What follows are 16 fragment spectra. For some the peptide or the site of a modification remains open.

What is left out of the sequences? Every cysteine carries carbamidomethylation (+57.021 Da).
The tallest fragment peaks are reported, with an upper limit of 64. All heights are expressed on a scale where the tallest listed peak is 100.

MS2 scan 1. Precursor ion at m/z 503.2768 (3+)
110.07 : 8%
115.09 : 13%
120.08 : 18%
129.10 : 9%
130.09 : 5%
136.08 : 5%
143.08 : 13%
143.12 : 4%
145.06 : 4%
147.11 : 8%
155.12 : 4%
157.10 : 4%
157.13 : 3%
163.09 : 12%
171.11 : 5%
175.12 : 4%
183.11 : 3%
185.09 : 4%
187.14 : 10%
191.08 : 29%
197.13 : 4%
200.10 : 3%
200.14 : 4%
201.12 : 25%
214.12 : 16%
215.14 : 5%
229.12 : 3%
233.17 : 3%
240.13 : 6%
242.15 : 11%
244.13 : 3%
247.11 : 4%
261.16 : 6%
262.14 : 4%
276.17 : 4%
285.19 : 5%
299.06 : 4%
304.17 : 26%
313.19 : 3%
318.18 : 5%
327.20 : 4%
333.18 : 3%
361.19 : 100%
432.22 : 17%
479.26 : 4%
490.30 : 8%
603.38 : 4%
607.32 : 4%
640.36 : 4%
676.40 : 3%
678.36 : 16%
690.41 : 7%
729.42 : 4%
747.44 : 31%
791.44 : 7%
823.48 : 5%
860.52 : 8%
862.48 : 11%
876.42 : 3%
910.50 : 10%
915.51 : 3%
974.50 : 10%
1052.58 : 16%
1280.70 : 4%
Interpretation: N(deam)INIHQLEVLADK (95%)
Precursor mass error: +2.9 ppm
Bond coverage: 7 of 12
From protein: Vitellogenin (NEMVEDRAFT_v1g205229, A7S177)
Residues whose order the peaks leave open: N1-I2, N3-I4, L7-L10
Peak annotations:
- H immonium, 110.07
- y1-H2O, 129.10
- y1-NH3, 130.09
- y1, 147.11
- a2, 201.12
- b2, 229.12
- y2-H2O, 244.13
- y2, 262.14
- y3, 333.18
- b6++, 361.19
- y11++, 640.36
- y8, 915.51
- y9, 1052.58

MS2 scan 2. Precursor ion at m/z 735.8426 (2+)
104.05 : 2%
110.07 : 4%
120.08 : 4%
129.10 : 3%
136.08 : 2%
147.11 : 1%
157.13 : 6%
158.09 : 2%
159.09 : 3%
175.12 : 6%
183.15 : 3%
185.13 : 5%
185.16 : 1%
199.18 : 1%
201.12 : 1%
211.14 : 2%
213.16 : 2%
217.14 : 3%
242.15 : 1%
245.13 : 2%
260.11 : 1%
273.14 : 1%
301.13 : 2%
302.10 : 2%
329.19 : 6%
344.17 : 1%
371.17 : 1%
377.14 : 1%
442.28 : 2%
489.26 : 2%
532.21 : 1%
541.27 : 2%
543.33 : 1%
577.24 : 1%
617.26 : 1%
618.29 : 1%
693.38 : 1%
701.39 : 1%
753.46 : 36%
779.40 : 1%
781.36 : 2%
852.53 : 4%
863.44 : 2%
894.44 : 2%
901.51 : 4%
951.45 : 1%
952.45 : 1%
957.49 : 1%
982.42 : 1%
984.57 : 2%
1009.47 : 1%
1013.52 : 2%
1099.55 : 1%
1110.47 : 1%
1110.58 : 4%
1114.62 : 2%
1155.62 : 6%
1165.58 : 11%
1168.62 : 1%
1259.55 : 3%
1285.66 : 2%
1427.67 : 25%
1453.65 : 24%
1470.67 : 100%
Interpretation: (carb)-FDRDIYEQWR (40%)
Peak annotations:
- F immonium, 120.08
- Y immonium, 136.08
- y1-NH3, 158.09
- W immonium, 159.09
- y1, 175.12
- y2-NH3, 344.17
- y3, 489.26
- b4, 577.24
- y4, 618.29
- y5, 781.36
- y6, 894.44
- b7, 982.42
- y7, 1009.47
- y8, 1165.58
- precursor, 1470.67

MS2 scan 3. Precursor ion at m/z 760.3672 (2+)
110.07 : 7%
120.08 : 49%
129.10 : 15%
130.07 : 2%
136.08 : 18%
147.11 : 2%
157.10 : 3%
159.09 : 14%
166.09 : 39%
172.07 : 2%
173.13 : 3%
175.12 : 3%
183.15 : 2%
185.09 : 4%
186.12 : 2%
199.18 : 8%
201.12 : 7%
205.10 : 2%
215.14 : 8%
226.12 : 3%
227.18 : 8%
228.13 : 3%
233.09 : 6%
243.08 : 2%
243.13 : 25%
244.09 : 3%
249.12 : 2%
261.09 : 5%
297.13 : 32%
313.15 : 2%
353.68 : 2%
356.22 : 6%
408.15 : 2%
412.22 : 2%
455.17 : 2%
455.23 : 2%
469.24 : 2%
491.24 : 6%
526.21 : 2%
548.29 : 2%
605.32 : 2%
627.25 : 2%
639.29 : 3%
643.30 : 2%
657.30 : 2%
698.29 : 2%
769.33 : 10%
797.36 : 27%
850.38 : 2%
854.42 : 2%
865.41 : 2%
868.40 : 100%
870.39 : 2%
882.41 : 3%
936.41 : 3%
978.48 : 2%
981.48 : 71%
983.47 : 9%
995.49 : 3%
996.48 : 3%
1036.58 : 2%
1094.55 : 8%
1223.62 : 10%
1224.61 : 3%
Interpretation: VPQSGPCAALLEMF (99%)
Precursor mass error: -0.8 ppm
Bond coverage: 8 of 13
From protein: transketolase (NEMVEDRAFT_v1g87200, A7RMW9)
Peptide ends: one end was not made by the enzyme
Residues whose order the peaks leave open: V1-S4, P6-A8
Peak annotations:
- F immonium, 120.08
- y1, 166.09
- int. LL-CO, 199.18
- int. LE-CO, 215.14
- int. PQ, 226.12
- int. LL, 227.18
- int. EM-CO, 233.09
- int. EM-H2O, 243.08
- int. LE, 243.13
- int. EM, 261.09
- y2, 297.13
- int. PQS, 313.15
- int. LLE, 356.22
- y3-H2O, 408.15
- b4, 412.22
- b5, 469.24
- b6-H2O, 548.29
- int. PQSGPC, 627.25
- b8, 797.36
- b9-H2O, 850.38
- b9, 868.40
- b10, 981.48
- b11, 1094.55
- b12, 1223.62

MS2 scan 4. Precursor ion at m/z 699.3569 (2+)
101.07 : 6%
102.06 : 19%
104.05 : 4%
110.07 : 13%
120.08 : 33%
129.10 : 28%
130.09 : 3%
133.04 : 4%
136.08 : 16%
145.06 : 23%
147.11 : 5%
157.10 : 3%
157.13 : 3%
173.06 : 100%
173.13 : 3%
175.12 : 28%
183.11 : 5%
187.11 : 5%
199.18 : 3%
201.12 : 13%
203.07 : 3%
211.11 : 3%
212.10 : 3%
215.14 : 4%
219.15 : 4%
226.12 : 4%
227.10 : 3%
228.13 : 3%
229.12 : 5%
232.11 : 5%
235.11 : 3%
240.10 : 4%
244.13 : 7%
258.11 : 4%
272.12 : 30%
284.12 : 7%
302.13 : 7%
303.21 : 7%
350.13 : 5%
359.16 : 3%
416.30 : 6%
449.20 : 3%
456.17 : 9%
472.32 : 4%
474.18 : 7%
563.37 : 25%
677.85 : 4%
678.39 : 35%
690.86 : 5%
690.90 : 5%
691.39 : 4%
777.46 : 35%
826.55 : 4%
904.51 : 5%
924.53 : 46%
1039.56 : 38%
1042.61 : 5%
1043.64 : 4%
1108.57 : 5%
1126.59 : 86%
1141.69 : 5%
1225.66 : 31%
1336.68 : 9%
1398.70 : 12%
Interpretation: (carb)-EVSDFVDFIKR (90%)
Precursor mass error: +0.4 ppm
Bond coverage: 10 of 10
From protein: Protein disulfide-isomerase (NEMVEDRAFT_v1g218982, A7SXD7)
Residues whose order the peaks leave open: none
Peak annotations:
- E immonium, 102.06
- F immonium, 120.08
- a1, 145.06
- b1, 173.06
- y1, 175.12
- int. VS, 187.11
- int. SD, 203.07
- a2, 244.13
- b2, 272.12
- int. VSD-H2O, 284.12
- int. VSD, 302.13
- y2, 303.21
- int. SDF, 350.13
- b3, 359.16
- y3, 416.30
- int. VSDF, 449.20
- b4-H2O, 456.17
- b4, 474.18
- y4, 563.37
- y5, 678.39
- y6, 777.46
- y7, 924.53
- y8, 1039.56
- y9-H2O, 1108.57
- y9, 1126.59
- y10, 1225.66

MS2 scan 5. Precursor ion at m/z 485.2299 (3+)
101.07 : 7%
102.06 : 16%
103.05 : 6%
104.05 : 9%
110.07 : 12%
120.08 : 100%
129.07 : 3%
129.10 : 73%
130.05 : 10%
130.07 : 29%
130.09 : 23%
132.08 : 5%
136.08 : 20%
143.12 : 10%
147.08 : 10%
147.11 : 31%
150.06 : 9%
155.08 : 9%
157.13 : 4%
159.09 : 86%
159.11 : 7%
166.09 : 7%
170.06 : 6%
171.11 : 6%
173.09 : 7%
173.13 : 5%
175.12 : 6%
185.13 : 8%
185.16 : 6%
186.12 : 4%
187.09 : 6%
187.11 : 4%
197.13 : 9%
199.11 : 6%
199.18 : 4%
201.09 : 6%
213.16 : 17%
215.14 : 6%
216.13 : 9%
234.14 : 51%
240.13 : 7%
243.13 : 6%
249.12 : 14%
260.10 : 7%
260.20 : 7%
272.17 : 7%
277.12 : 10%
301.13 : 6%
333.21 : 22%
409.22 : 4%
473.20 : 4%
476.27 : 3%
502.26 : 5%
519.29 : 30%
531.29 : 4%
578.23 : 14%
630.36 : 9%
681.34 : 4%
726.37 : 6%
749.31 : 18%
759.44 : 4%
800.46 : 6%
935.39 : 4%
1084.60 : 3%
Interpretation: FEKDNDWWVSK (99%)
Precursor mass error: +0.3 ppm
Bond coverage: 6 of 10
From protein: Actin-related protein 2/3 complex subunit (NEMVEDRAFT_v1g236117, A7SZA7)
Peptide ends: one end was not made by the enzyme
Residues whose order the peaks leave open: F1-E2, K3-D6
Peak annotations:
- E immonium, 102.06
- F immonium, 120.08
- y1-H2O, 129.10
- y1-NH3, 130.09
- y1, 147.11
- W immonium, 159.09
- int. VS-CO, 159.11
- int. VS, 187.11
- y2-H2O, 216.13
- y2, 234.14
- a2, 249.12
- b2, 277.12
- y3, 333.21
- int. KDND, 473.20
- y4-NH3, 502.26
- y4, 519.29
- b6, 749.31
- b7, 935.39

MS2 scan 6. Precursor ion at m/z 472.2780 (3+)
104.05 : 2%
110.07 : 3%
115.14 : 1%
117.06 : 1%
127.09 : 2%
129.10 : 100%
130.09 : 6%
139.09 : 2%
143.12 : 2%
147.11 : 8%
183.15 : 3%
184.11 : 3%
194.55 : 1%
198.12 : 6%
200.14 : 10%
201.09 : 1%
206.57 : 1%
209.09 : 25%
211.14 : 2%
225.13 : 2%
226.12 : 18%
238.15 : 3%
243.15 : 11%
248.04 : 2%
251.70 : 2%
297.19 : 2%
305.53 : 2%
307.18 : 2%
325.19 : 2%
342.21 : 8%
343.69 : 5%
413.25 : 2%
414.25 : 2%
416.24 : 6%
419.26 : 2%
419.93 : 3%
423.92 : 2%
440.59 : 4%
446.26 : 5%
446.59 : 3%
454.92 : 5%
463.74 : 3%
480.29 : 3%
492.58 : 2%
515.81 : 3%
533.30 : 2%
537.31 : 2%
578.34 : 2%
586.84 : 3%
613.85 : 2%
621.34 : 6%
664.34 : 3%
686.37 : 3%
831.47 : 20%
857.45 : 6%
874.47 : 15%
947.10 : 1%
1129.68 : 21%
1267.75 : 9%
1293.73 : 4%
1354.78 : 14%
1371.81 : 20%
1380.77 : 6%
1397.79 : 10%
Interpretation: NKVAKPLMNTK(carb)K (80%)
Peak annotations:
- M immonium, 104.05
- y1-H2O, 129.10
- y1-NH3, 130.09
- y1, 147.11
- b4-H2O++, 198.12
- b2-H2O, 225.13
- b2-NH3, 226.12
- b2, 243.15
- int. AKP, 297.19
- b3-NH3, 325.19
- b3, 342.21
- b4, 413.25
- y3, 419.26
- y4, 533.30
- y9++, 537.31
- y10++, 586.84
- y5, 664.34
- y7-NH3, 857.45
- y7, 874.47

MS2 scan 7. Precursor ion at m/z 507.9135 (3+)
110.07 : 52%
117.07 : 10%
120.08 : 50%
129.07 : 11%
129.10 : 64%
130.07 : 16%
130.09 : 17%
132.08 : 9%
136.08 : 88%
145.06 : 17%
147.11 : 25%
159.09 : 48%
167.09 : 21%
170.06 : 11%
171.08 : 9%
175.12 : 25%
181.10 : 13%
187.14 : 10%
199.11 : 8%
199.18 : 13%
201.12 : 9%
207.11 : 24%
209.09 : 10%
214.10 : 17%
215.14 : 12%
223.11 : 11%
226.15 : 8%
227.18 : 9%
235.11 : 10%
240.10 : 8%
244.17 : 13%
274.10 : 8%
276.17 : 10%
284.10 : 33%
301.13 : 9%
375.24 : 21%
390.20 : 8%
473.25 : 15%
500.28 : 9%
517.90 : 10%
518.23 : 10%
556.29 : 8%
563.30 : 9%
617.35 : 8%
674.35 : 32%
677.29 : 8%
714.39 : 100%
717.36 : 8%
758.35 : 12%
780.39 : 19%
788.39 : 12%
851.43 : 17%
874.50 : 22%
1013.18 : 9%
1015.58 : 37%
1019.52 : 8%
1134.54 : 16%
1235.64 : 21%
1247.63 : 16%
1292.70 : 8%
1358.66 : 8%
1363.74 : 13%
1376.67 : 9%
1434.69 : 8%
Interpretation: SGEIDTLKDHYDK at M+1 (95%)
Bond coverage: 7 of 12
From protein: Thioredoxin domain-containing protein (NEMVEDRAFT_v1g242699, A7S406)
Residues whose order the peaks leave open: T6-K8, D9-D12
Peak annotations:
- H immonium, 110.07
- a2, 117.07
- y1-H2O, 129.10
- y1-NH3, 130.09
- Y immonium, 136.08
- b2, 145.06
- y1, 147.11
- b3, 274.10
- y5, 677.29
- y12++, 717.36
- y8, 1019.52
- y9, 1134.54
- y10, 1247.63
- y11-H2O, 1358.66
- y11, 1376.67

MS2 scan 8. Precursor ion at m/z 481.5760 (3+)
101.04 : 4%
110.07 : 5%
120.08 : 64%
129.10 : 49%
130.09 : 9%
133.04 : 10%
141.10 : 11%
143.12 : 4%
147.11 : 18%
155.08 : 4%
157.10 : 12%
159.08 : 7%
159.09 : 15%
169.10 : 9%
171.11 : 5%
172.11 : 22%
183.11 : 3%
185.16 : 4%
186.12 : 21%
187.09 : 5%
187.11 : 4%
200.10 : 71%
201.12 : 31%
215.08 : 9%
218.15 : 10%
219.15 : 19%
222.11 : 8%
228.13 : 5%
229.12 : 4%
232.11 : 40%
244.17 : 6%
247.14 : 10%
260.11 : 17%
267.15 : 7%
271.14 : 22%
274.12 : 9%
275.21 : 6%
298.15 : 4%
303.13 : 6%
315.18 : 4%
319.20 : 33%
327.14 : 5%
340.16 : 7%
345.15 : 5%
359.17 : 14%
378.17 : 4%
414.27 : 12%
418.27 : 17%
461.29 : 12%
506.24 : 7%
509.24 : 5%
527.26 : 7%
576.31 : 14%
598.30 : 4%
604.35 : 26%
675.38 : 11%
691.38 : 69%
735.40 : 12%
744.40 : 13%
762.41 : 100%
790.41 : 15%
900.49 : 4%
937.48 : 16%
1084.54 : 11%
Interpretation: CVVFFDVDWKK (99%)
Precursor mass error: -0.2 ppm
Bond coverage: 9 of 10
From protein: Protein disulfide-isomerase (NEMVEDRAFT_v1g218982, A7SXD7)
Peptide ends: one end was not made by the enzyme
Residues whose order the peaks leave open: C1-V2
Peak annotations:
- F immonium, 120.08
- y1-H2O, 129.10
- y1-NH3, 130.09
- a1, 133.04
- y1, 147.11
- W immonium, 159.09
- a2, 232.11
- b2, 260.11
- y2, 275.21
- b3, 359.17
- y3, 461.29
- b4, 506.24
- int. VFFD, 509.24
- y4, 576.31
- y5, 675.38
- y6, 790.41
- y7, 937.48
- y8, 1084.54

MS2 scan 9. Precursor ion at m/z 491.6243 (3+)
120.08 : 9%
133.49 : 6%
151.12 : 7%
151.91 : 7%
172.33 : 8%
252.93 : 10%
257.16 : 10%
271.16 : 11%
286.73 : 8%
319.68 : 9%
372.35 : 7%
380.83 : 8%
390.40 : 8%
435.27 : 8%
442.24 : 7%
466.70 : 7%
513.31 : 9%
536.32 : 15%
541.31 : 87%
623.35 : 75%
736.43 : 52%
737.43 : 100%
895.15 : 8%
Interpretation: (carb)-LREVPVLSTLFR (85%)
Precursor mass error: -0.0 ppm
Bond coverage: 7 of 11
From protein: Vitellogenin (NEMVEDRAFT_v1g205229, A7S177)
Residues whose order the peaks leave open: L1-E3, L10-R12
Peak annotations:
- F immonium, 120.08
- b4++, 271.16
- b5++, 319.68
- y3, 435.27
- b3, 442.24
- a4, 513.31
- y4, 536.32
- b4, 541.31
- y5, 623.35
- y6, 736.43
- b6, 737.43

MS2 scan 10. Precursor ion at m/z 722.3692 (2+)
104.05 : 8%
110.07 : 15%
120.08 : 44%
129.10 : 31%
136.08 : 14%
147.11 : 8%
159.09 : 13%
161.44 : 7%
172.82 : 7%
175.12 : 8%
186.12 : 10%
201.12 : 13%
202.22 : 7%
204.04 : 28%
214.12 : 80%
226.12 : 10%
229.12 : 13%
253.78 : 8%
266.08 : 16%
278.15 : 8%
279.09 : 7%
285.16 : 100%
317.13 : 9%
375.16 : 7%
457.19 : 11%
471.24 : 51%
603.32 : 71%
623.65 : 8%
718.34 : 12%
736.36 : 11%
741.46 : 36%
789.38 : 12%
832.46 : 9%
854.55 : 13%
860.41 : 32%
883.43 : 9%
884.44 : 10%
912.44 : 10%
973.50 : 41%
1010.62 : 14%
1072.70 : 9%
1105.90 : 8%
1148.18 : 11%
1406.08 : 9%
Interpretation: (carb)-AVAWLAADPDIMK (90%)
Precursor mass error: +0.7 ppm
Bond coverage: 9 of 12
From protein: Dehydrogenase/reductase SDR family member 1 (NEMVEDRAFT_v1g172704, A7SP30)
Residues whose order the peaks leave open: A1-V2, P9-I11
Peak annotations:
- M immonium, 104.05
- y1-H2O, 129.10
- y1, 147.11
- W immonium, 159.09
- a2, 186.12
- int. DI-CO, 201.12
- b2, 214.12
- int. DI, 229.12
- y2, 278.15
- b3, 285.16
- b4, 471.24
- y5, 603.32
- y6, 718.34
- y7, 789.38
- y8, 860.41
- y9, 973.50

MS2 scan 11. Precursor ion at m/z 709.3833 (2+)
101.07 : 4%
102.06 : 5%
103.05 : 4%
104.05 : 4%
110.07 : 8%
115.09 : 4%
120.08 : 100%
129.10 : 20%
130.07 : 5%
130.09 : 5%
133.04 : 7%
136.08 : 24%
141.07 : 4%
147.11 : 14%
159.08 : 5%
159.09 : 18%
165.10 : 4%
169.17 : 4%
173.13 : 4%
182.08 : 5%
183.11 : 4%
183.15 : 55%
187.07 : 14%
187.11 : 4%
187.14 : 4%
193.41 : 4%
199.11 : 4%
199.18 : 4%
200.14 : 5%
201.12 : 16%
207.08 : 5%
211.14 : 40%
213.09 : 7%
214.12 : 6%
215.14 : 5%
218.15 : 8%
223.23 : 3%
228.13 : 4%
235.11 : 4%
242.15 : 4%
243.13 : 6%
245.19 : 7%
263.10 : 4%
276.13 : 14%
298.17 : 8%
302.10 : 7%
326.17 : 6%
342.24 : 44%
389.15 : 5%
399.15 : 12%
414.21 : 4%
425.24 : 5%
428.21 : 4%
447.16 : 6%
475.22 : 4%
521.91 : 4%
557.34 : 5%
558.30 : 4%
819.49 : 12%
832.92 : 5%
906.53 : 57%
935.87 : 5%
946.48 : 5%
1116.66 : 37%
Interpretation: ADDPISFLDLLAK (99%)
Precursor mass error: +1.4 ppm
Bond coverage: 7 of 12
From protein: Coatomer subunit beta (NEMVEDRAFT_v1g124098, A7SMS0)
Peptide ends: one end was not made by the enzyme
Residues whose order the peaks leave open: A1-D2, F7-L11
Peak annotations:
- F immonium, 120.08
- y1-H2O, 129.10
- y1-NH3, 130.09
- y1, 147.11
- a2, 159.08
- b2, 187.07
- y2-H2O, 200.14
- y2-NH3, 201.12
- y2, 218.15
- int. PIS, 298.17
- b3, 302.10
- int. DPI, 326.17
- b4, 399.15
- y7, 819.49
- y8, 906.53
- y10, 1116.66

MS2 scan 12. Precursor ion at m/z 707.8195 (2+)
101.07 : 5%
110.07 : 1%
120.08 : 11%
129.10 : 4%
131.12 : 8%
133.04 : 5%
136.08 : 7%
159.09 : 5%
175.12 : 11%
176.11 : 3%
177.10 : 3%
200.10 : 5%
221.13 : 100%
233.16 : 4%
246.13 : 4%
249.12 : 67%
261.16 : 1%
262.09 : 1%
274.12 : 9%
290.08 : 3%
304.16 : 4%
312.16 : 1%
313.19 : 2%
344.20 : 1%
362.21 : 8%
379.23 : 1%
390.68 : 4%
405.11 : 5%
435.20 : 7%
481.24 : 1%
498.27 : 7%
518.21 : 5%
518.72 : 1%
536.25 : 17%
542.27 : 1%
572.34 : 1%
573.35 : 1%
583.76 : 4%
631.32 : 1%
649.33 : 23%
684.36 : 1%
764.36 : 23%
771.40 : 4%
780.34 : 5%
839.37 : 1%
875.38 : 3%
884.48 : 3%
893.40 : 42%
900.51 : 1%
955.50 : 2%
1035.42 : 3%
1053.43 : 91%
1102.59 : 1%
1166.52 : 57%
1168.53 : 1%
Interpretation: TFLCEDLTMER (99%)
Precursor mass error: -1.7 ppm
Bond coverage: 9 of 10
From protein: Uncharacterized protein (NEMVEDRAFT_v1g243058, A7S5T2)
Peptide ends: one end was not made by the enzyme
Residues whose order the peaks leave open: T1-F2
Peak annotations:
- F immonium, 120.08
- C(cam) immonium, 133.04
- y1, 175.12
- a2, 221.13
- int. FL-CO, 233.16
- int. LC-CO, 246.13
- b2, 249.12
- int. FL, 261.16
- int. CE-CO, 262.09
- int. LC, 274.12
- int. CE, 290.08
- y2, 304.16
- b3-H2O, 344.20
- b3, 362.21
- int. CED, 405.11
- y3, 435.20
- y4, 536.25
- y9++, 583.76
- y5-H2O, 631.32
- y5, 649.33
- y6, 764.36
- y7-H2O, 875.38
- y7, 893.40
- y8-H2O, 1035.42
- y8, 1053.43
- y9, 1166.52

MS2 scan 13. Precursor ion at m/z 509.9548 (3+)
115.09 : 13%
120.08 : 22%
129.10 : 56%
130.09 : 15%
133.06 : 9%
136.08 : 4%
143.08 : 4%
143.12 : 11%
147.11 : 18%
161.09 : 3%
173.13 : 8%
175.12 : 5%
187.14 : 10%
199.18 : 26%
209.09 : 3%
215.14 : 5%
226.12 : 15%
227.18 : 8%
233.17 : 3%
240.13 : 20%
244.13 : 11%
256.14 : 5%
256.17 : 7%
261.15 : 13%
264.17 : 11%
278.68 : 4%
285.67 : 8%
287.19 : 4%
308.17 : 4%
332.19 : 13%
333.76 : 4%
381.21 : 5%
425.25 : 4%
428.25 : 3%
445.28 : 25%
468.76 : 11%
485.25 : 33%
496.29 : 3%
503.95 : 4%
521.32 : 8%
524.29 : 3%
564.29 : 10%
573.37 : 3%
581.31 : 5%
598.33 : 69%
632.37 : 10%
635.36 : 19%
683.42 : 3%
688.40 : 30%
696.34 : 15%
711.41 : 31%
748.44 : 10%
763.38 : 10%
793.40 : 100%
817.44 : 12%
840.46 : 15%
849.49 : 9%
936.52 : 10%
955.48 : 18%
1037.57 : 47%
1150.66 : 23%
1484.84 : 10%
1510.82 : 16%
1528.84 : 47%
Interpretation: (carb)-GLRDLLEDKLANK (80%)
Peak annotations:
- y1-H2O, 129.10
- y1-NH3, 130.09
- y1, 147.11
- y2-NH3, 244.13
- y2, 261.15
- y5-NH3++, 278.68
- y5++, 287.19
- y3, 332.19
- y4-NH3, 428.25
- y4, 445.28
- b4, 485.25
- precursor-H2O+++, 503.95
- y5, 573.37
- b5-NH3, 581.31
- b5, 598.33
- a6, 683.42
- y6, 688.40
- b6, 711.41
- y7, 817.44
- b7, 840.46
- b8, 955.48

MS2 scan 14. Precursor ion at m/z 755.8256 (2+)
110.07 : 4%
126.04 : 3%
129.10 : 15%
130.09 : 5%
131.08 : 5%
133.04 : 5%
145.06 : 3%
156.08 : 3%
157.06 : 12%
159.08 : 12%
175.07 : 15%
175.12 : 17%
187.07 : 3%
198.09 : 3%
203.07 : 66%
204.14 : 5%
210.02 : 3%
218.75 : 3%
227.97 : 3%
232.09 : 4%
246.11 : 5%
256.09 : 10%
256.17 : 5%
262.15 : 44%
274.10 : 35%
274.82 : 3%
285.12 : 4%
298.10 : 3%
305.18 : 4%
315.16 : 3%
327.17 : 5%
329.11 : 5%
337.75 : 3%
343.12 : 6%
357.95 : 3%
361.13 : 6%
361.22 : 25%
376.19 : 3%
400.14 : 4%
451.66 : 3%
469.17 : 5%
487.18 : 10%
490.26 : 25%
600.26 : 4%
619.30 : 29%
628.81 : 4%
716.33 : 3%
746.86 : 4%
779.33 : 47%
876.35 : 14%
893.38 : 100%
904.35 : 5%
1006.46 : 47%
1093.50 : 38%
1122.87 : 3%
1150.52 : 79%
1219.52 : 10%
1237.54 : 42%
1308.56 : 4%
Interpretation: SDASGSLNCEEVSR (99%)
Precursor mass error: +0.1 ppm
Bond coverage: 12 of 13
From protein: Gelsolin-like domain-containing protein (NEMVEDRAFT_v1g98476, A7RZ88)
Peptide ends: one end was not made by the enzyme
Residues whose order the peaks leave open: S1-D2
Peak annotations:
- int. AS-CO, 131.08
- C(cam) immonium, 133.04
- int. SG, 145.06
- int. AS, 159.08
- a2, 175.07
- y1, 175.12
- int. DA, 187.07
- b2, 203.07
- int. SGS, 232.09
- a3, 246.11
- b3-H2O, 256.09
- y2, 262.15
- b3, 274.10
- int. SLN, 315.16
- b4-H2O, 343.12
- b4, 361.13
- y3, 361.22
- b5-H2O, 400.14
- b6-H2O, 487.18
- y4, 490.26
- b7-H2O, 600.26
- y5, 619.30
- y6, 779.33
- y7-NH3, 876.35
- y7, 893.38
- y8, 1006.46
- y9, 1093.50
- y10, 1150.52
- y11-H2O, 1219.52
- y11, 1237.54
- y12, 1308.56

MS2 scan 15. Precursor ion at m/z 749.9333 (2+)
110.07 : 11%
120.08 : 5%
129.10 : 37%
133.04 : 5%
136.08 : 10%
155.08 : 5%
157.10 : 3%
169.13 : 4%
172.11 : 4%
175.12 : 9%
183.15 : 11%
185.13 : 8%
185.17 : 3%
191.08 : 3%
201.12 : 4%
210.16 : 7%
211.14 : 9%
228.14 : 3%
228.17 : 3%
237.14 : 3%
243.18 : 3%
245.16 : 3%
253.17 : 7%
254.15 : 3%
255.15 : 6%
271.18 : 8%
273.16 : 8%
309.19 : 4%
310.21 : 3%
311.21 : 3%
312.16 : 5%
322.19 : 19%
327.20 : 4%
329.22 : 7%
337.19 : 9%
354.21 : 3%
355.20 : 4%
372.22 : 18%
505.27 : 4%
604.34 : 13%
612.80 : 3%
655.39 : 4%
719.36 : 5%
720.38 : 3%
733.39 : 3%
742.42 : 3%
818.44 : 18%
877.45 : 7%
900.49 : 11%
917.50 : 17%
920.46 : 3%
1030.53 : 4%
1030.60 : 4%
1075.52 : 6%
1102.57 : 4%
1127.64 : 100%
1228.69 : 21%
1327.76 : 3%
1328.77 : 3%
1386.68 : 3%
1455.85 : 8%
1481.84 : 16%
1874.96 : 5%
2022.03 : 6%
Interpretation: (carb)-KVTPIVVDVTQTR (90%)
Precursor mass error: +0.4 ppm
Bond coverage: 8 of 12
From protein: Proteasome subunit beta (NEMVEDRAFT_v1g127396, A7SQB6)
Residues whose order the peaks leave open: P4-I5, V7-D8, T10-T12
Peak annotations:
- b1, 172.11
- y1, 175.12
- int. PI-CO, 183.15
- int. VT, 201.12
- int. PI, 211.14
- a2, 243.18
- b2-H2O, 253.17
- b2-NH3, 254.15
- b2, 271.18
- int. PIV, 310.21
- b3-H2O, 354.21
- b3-NH3, 355.20
- b3, 372.22
- y4, 505.27
- y5, 604.34
- y7, 818.44
- y8, 917.50
- y10, 1127.64
- y11, 1228.69
- y12, 1327.76
- y12 iso1, 1328.77

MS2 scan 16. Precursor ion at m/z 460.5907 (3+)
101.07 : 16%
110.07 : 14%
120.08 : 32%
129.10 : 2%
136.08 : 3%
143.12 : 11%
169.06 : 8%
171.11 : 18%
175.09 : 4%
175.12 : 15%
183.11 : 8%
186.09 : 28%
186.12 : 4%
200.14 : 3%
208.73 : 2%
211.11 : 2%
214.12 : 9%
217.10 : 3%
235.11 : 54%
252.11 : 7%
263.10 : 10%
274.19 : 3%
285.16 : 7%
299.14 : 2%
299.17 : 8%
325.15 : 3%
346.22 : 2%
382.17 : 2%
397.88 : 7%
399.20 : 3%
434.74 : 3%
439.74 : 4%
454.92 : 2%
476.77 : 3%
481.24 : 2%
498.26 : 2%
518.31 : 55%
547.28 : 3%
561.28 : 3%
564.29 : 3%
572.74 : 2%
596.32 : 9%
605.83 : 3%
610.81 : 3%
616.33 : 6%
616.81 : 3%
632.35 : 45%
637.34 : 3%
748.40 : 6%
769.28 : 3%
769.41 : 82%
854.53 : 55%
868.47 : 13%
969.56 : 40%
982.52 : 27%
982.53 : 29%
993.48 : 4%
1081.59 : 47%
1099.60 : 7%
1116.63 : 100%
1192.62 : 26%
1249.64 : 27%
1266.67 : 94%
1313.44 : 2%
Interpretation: LGQVNVHNPFVR (99%)
Precursor mass error: +2.4 ppm
Bond coverage: 10 of 11
From protein: Vitellogenin (NEMVEDRAFT_v1g205229, A7S177)
Peptide ends: one end was not made by the enzyme
Residues whose order the peaks leave open: P9-F10
Peak annotations:
- Q immonium, 101.07
- H immonium, 110.07
- F immonium, 120.08
- a2, 143.12
- b2, 171.11
- y1, 175.12
- int. GQ, 186.09
- int. VN-CO, 186.12
- int. VN, 214.12
- int. HN, 252.11
- y2, 274.19
- int. GQV, 285.16
- b3, 299.17
- int. GQVN, 399.20
- y7++, 434.74
- precursor-NH3+++, 454.92
- y4, 518.31
- y5, 632.35
- y6, 769.41
- y7, 868.47
- y8, 982.53
- y9, 1081.59
- y10-NH3, 1192.62
- y11-NH3, 1249.64
- y11, 1266.67

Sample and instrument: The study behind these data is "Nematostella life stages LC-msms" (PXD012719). In terms of species, the sample is from Nematostella vectensis. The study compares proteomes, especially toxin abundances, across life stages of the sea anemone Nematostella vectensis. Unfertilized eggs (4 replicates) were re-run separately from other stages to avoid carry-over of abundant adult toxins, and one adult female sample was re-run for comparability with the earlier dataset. The sample was digested using trypsin. Measured on Q Exactive. The peak lists were processed by MaxQuant, which moves fragments of known charge to their 1+ m/z.